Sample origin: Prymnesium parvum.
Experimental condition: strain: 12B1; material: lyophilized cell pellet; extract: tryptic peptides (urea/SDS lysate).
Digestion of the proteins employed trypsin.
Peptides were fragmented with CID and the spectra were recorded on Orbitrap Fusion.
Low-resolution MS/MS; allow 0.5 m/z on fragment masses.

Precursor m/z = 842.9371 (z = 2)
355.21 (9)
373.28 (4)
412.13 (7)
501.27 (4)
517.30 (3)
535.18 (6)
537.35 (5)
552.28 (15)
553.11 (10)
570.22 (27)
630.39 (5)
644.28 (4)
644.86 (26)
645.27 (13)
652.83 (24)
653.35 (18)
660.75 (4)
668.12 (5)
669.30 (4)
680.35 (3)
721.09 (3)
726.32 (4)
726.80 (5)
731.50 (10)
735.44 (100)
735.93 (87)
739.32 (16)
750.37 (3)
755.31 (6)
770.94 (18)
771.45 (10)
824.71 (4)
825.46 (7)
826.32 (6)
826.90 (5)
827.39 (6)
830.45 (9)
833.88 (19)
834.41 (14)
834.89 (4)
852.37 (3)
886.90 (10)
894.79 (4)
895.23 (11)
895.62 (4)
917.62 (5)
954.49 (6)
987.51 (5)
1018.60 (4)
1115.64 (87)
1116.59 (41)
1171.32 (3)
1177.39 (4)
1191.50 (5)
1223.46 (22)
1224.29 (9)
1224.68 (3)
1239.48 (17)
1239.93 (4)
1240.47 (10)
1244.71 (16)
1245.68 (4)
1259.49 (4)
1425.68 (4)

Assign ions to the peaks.
373.28 -> y(3) +ILK, 501.27 -> y(4) +Q, 630.39 -> y(5) +E, 731.50 -> y(6) +T, 830.45 -> y(7) +V, 917.62 -> y(8) +S, 1018.60 -> y(9) +T, 1115.64 -> y(10) +P, 1244.71 -> y(11) +E, 735.44 -> y(13) 2+ +PQ, 770.94 -> y(14) 2+ +A, 570.22 -> b(6), 954.49 -> b(10), 1425.68 -> b(14), 355.21 -> y(3)-H2O, 552.28 -> b(6)-H2O, 750.37 -> b(8)-H2O, 827.39 -> a(9), 833.88 -> parent-H2O 2+, 1116.59 -> y(10) M+1, 1245.68 -> y(11) M+1

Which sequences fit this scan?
{"GSAPQEPTSVTEQILK": 0.99}

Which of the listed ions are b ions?
b6, b10 and b14.